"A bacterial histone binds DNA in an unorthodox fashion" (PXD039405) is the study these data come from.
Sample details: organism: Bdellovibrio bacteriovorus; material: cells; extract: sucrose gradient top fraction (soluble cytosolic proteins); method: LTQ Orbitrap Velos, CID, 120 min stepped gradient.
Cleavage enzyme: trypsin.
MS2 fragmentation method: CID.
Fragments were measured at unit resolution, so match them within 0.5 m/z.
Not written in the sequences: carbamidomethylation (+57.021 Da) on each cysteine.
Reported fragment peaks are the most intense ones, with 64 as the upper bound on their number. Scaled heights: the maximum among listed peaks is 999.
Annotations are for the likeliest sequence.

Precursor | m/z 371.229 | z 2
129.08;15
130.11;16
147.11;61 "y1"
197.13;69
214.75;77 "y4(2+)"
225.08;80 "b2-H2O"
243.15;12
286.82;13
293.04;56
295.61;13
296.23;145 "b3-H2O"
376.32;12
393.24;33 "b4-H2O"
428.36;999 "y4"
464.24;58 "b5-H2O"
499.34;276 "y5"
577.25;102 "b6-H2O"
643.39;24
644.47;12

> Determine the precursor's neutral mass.
Multiplying (m/z − 1.00728) by 2 gives a neutral mass of 740.443 Da.

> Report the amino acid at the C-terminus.
Lysine [K].

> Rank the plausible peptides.
EIAPALK
Certainty: 0.90